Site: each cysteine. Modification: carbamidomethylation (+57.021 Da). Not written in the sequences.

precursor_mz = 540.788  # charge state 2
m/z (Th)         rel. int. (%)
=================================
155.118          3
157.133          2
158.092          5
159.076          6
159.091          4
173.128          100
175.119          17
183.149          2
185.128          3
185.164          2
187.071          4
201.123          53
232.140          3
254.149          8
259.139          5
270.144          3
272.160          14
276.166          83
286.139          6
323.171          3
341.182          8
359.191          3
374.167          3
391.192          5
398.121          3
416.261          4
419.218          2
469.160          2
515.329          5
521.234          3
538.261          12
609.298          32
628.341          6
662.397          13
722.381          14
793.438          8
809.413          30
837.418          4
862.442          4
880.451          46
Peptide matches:
#1 SLASLAFDTR (firm, 99%)
Modified residues: none
Chemical formula: C47H77N13O16
Theoretical neutral mass: 1079.5611 Da
Share of listed intensity explained: 85%
Cleavages seen: 8 of 9
Protein match: Peptidoglycan binding domain protein (SPO3488, Q5LMS4)
Residues: 163-172
Protein's organism: Ruegeria pomeroyi
Neutral mass: 1079.561 Da
Order taken from the database: S1-L2
What each peak is: 157.133 = int LA-28; 158.092 = y1-17; 159.076 = int AS; 173.128 = a2; 175.119 = y1; 185.128 = int LA; 201.123 = b2; 254.149 = b3-18; 259.139 = y2-17; 272.160 = b3; 276.166 = y2; 341.182 = b4-18; 359.191 = b4; 374.167 = y3-17; 391.192 = y3; 521.234 = y4-17; 538.261 = y4; 609.298 = y5; 722.381 = y6; 809.413 = y7; 862.442 = y8-18; 880.451 = y8

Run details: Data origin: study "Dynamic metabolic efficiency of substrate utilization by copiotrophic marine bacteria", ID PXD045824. Organisms in this study: Alteromonas macleodii and Ruegeria pomeroyi DSS-3. Sample details: strain: DSS-3; material: cells; medium: glucose + acetate. Protein digestion was performed with trypsin. The instrument in this experiment was Orbitrap Fusion.